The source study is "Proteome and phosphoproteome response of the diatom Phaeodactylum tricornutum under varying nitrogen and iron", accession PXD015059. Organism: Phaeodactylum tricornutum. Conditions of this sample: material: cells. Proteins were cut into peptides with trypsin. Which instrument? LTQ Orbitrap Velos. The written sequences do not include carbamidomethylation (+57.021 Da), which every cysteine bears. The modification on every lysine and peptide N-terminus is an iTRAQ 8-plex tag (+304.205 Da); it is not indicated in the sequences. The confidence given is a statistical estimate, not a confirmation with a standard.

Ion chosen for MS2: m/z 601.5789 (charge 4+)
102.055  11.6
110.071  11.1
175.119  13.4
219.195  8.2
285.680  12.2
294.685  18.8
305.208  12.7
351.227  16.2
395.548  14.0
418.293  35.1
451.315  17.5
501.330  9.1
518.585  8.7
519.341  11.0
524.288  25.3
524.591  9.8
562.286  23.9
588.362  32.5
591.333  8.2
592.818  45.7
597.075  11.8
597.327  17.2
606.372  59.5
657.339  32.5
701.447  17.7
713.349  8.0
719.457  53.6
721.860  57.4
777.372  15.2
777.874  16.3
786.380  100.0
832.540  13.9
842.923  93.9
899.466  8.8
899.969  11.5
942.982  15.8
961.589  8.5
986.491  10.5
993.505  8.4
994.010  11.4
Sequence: ITSILEEEHANTGLPYRR, probability 0.99
Modifications: only the fixed ones; Molecular formula: C98[13C]7H171N30[15N]O33; Bonds covered: 11 of 17; From protein: Phospholipase/carboxylesterase/thioesterase domain-containing protein (PTTT1_LOCUS18482, A0A8J9X2Q3); Location: 56-73; Neutral mass: 2402.286 Da; Stretches of unproven order: A10-L14, P15-R17
Peak labels: Imm-E at 102.06, Imm-H at 110.07, y_1 at 175.12, y_10+++ at 395.55, b_1 at 418.29, b_2-H2O at 501.33, b_2 at 519.34, y_9++ at 524.29, y_13+++ at 524.59, y_14+++ at 562.29, b_3-H2O at 588.36, y_4 at 591.33, y_10++ at 592.82, precursor-H2O++++ at 597.08, precursor-NH3++++ at 597.33, b_3 at 606.37, y_11++ at 657.34, b_4-H2O at 701.45, y_12-NH3++ at 713.35, b_4 at 719.46, y_12++ at 721.86, y_13-H2O++ at 777.37, y_13-NH3++ at 777.87, y_13++ at 786.38, b_5 at 832.54, y_14++ at 842.92, y_15++ at 899.47, y_15++ 13C at 899.97, y_16++ at 942.98, b_6 at 961.59, y_17++ at 993.51, y_17++ 13C at 994.01